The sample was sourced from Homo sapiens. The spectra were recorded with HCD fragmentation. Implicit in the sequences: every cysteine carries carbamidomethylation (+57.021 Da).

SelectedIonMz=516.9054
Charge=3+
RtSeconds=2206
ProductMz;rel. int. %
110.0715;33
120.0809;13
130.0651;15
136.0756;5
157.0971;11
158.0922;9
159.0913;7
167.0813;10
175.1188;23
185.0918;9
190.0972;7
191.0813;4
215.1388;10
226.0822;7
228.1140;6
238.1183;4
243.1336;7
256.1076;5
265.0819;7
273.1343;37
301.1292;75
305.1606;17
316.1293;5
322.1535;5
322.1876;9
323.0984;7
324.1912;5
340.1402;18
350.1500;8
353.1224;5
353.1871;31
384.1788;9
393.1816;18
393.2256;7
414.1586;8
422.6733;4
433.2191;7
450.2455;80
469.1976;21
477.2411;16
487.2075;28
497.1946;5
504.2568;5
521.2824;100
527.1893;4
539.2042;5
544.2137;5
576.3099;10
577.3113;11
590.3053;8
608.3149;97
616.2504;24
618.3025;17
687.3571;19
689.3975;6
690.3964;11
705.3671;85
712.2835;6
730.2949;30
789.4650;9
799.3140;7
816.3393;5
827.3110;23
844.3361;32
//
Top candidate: HYWENNPSAGAFR
Certainty: 0.99
Close rivals: -
Modifications: none | Monoisotopic mass: 1547.6906 Da | Precursor mass error: +2.4 ppm | Source protein: CMP-N-acetylneuraminate-beta-galactosamide-alpha-2,3-sialyltransferase 1 (ST3GAL1, Q11201) | Position in protein: 299-311 | Organism: Homo sapiens | Observed mass: 1547.694 Da | Residues the ladder does not order: H1-Y2
Peak annotations: 110.0715 = immonium H, 120.0809 = immonium F, 136.0756 = immonium Y, 157.0971 = internal PS-CO, 158.0922 = y1-NH3+, 159.0913 = immonium W, 167.0813 = internal PS-H2O, 175.1188 = y1+, 185.0918 = internal PS, 273.1343 = a2+, 301.1292 = b2+, 305.1606 = y2-NH3+, 316.1293 = internal WE, 322.1535 = internal YW-CO, 322.1876 = y2+, 350.1500 = internal YW, 353.1871 = y7++, 393.2256 = y3+, 414.1586 = b6-NH3++, 422.6733 = b6++, 433.2191 = y4-NH3+, 450.2455 = y4+, 469.1976 = b3-H2O+, 487.2075 = b3+, 504.2568 = y5-NH3+, 521.2824 = y5+, 544.2137 = internal WENN, 590.3053 = y6-H2O+, 608.3149 = y6+, 616.2504 = b4+, 687.3571 = y7-H2O+, 705.3671 = y7+, 712.2835 = b5-H2O+, 730.2949 = b5+, 816.3393 = a6+, 827.3110 = b6-NH3+, 844.3361 = b6+